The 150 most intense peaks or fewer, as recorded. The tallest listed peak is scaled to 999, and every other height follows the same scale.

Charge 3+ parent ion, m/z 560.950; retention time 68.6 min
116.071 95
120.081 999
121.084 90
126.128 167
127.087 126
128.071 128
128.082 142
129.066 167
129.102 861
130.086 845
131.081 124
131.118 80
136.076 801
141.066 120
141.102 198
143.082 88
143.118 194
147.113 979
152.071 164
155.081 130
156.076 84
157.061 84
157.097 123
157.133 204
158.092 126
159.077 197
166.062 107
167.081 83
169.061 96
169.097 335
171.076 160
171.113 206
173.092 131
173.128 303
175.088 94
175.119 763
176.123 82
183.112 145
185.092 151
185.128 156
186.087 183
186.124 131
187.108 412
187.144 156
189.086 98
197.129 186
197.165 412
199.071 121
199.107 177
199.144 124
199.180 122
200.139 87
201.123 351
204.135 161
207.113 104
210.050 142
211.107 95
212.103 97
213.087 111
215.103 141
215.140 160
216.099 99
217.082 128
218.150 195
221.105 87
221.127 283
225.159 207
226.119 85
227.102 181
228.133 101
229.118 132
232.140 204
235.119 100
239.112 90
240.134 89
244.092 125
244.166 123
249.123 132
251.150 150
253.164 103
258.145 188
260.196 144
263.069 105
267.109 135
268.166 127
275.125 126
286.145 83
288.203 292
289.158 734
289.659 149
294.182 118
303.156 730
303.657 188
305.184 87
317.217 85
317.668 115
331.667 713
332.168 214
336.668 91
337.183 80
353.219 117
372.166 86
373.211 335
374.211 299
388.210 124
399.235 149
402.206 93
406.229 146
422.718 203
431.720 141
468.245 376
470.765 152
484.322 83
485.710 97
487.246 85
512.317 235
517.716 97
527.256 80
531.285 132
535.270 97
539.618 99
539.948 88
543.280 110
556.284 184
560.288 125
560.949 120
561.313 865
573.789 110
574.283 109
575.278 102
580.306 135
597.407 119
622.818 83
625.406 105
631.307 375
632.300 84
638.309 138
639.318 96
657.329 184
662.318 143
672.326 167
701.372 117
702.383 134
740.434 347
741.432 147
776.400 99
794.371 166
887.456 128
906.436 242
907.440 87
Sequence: IRELIDM[+15.9949]YGSNPEK - confident
Calculated monoisotopic mass: 1679.8189 Da | Protein: Aminopeptidase (anp-1, Q22317) | Location: 714-727 | Neutral mass: 1679.828 Da
Peak identities:
127.087 b2-NH3²⁺
129.102 y1-H2O
130.086 y1-NH3
136.076 imm Y
147.113 y1
187.108 y3²⁺
235.119 y4-H2O²⁺
253.164 b2-NH3
258.145 y2-H2O
373.211 y3
399.235 b3
484.322 a4
487.246 y4
512.317 b4
539.618 parent-CH4SO³⁺
539.948 parent-CH4SO³⁺+i
556.284 y5-H2O
560.949 parent³⁺
574.283 y5
597.407 a5
625.406 b5
631.307 y6
740.434 b6
741.432 b6+i
794.371 y7
887.456 b7

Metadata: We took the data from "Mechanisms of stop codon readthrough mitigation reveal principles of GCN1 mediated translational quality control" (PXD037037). The study's record names Caenorhabditis elegans and Homo sapiens. Proteolysis was carried out with trypsin. MS2 spectra: HCD, acquired on Q Exactive HF.